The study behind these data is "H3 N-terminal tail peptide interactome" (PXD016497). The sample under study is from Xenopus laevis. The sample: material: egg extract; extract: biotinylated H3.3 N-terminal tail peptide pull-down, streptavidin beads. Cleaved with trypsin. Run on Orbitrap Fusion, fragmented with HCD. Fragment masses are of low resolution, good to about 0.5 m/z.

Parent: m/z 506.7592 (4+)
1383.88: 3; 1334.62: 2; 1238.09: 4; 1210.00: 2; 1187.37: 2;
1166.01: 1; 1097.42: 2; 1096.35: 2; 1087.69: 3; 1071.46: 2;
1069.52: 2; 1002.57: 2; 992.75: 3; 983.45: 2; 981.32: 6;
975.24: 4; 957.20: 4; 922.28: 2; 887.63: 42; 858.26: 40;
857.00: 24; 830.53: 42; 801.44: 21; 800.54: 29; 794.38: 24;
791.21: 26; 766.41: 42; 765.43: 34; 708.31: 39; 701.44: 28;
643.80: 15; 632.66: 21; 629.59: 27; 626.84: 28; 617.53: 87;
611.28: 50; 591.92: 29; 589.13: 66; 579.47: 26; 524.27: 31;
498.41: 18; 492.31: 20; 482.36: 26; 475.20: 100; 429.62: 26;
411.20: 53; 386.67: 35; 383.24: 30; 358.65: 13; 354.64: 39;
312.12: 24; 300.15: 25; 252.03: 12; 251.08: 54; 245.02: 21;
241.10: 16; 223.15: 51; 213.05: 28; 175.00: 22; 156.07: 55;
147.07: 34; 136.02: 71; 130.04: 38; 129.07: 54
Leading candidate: HLNEEDEARSAIRENIK
P(correct): 0.99
Competing matches: none
Molecular formula: C83H138N28O31 | Monoisotopic mass: 2023.0083 Da | Intensity explained: 32% | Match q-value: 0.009 | Source protein: acetyl-CoA carboxylase (LOC108715603, A0A1L8HZX3) | Position in protein: 2356-2372 | Taxon: Xenopus laevis | Residues whose order the peaks leave open: H1-L2, A8-N15
Identified fragments: y1-H2O at 129.07; y1 at 147.07; a2 at 223.15; b2 at 251.08; b5^2 at 312.12; y10^3 or y6^2 at 386.67; y11^3 at 429.62; y10^2 at 579.47; b15^3 at 589.13; b11^2 or b16^3 at 626.84; y11^2 at 643.80; y12^2 at 701.44; y14^2 at 830.53; y15^2 at 887.63; y9-NH3 at 1069.52; y12-H2O at 1383.88